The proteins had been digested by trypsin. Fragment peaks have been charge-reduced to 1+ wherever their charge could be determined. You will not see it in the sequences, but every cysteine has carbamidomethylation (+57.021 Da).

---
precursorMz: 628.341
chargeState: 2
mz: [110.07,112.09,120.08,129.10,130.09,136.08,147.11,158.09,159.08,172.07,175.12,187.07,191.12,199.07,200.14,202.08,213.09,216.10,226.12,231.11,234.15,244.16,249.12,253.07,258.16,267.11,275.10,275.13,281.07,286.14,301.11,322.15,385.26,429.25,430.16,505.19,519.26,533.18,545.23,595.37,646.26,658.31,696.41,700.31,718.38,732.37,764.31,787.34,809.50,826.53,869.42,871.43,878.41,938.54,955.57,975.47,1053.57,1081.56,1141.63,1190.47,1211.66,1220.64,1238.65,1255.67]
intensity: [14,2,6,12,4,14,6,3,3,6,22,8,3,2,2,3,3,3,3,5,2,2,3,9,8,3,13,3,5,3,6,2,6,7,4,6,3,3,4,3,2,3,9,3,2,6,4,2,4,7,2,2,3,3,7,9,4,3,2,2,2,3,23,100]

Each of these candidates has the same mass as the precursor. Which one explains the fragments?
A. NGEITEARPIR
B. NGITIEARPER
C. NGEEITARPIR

Candidate C. Matched ions (b and y): 8 for A, 4 for B and 10 for C.

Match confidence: high
Fragment ions:
- 175.12: y1
- 385.26: y3
- 826.53: y7
- 955.57: y8
- 1141.63: y10
- 172.07: b2
- 301.11: b3
- 430.16: b4
- 871.43: b8
- 1081.56: b10
- 158.09: y1-NH3
- 595.37: y5-NH3
- 696.41: y6-NH3
- 809.50: y7-NH3
- 938.54: y8-NH3
- 1053.57: a10
- 1255.67: parent
- 112.09: R-NH3 immonium